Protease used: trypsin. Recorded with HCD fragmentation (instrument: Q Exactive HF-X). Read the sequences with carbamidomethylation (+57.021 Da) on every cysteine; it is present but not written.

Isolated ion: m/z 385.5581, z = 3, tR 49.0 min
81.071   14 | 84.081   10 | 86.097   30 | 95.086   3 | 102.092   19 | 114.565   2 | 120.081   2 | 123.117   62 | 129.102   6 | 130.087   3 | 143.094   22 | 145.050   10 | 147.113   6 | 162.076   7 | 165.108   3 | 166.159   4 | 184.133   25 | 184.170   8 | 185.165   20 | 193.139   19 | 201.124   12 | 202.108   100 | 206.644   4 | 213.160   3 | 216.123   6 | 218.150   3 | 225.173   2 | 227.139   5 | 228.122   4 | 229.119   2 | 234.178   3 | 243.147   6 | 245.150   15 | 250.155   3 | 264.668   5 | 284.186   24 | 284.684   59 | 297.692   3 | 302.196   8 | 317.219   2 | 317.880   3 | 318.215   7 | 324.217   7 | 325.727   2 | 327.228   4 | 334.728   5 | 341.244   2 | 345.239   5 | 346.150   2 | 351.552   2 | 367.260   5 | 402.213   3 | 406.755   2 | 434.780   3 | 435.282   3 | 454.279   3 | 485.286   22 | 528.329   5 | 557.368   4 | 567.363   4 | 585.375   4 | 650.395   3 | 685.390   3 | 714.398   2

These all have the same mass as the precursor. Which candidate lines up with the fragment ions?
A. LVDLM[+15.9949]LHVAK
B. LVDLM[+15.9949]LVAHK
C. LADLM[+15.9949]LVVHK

LVDLM[+15.9949]LHVAK, candidate A. Matched b and y ions: 8 for A, 6 for B and 1 for C.

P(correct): 99%
Matched peaks:
147.113	y1
218.150	y2
317.219	y3
454.279	y4
567.363	y5
284.186	y5++
714.398	y6
213.160	b2
129.102	y1-H2O
130.087	y1-NH3
201.124	y2-NH3
185.165	a2
84.081	Imm-K-NH3
86.097	Imm-L/I